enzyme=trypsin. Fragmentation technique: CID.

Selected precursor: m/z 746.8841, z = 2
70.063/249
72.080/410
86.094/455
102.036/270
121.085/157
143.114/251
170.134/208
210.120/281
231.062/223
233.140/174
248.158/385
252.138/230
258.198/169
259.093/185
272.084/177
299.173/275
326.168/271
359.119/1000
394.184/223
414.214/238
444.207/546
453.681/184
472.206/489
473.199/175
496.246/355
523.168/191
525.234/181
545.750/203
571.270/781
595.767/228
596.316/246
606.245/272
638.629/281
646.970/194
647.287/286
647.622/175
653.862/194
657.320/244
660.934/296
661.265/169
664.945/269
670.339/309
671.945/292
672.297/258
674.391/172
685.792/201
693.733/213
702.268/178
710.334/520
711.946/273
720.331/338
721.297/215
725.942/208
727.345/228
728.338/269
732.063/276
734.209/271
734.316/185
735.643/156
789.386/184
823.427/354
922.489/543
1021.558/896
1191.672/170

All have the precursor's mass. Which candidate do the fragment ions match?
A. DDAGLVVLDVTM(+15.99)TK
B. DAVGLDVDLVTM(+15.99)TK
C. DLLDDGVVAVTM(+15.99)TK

A, peptide DDAGLVVLDVTM(+15.99)TK.

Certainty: 0.99
Peak labels:
72.080 immonium V
86.094 immonium L/I
231.062 b2
248.158 y2
359.119 b4
444.207 a5
472.206 b5
496.246 y4
571.270 b6
670.339 b7
710.334 y6
823.427 y7
922.489 y8
1021.558 y9
1191.672 y11